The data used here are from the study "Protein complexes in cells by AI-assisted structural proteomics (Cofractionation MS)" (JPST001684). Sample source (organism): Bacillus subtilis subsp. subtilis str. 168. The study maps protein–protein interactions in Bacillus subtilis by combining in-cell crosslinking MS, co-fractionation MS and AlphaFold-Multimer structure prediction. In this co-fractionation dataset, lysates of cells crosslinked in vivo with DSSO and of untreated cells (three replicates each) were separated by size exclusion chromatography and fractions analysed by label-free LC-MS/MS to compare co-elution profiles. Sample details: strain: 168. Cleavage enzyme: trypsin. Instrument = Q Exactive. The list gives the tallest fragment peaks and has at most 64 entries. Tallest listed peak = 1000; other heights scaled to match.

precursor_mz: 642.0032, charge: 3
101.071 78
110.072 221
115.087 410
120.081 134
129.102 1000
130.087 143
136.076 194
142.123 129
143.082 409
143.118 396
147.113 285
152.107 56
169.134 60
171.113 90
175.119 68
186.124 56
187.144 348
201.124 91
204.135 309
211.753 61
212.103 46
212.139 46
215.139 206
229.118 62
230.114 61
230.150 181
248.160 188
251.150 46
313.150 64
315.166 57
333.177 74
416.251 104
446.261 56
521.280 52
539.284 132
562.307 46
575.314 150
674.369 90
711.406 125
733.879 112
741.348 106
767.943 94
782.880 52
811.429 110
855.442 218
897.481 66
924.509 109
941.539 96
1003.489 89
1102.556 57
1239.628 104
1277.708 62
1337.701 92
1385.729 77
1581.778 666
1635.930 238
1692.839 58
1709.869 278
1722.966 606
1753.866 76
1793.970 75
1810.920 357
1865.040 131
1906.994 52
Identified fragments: 101.071: imm(Q); 129.102: y1-H2O+; 130.087: y1-NH3+; 136.076: imm(Y); 147.113: y1+; 187.144: a2+; 215.139: b2+; 230.150: y2-H2O+; 248.160: y2+; 539.284: y4+; 562.307: y9++; 733.879: y12++; 741.348: y6+; 782.880: y13-NH3++; 855.442: y14++; 1337.701: y11+; 1385.729: b12+; 1581.778: y13+; 1692.839: y14-NH3+; 1709.869: y14+; 1810.920: y15+
What it could be:
1. LTKDEVDRLISDYQTK - almost certain
Mods: none; Precursor mass error: -3.7 ppm; Explained intensity: 47%; Bonds covered: 10 of 15; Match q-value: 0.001; Protein match: RNA polymerase sigma-B factor (sigB, P06574); Residues: 10-25; Protein's organism: Bacillus subtilis; Order not shown by the fragments: V6-D7, R8-I10, S11-D12, Y13-Q14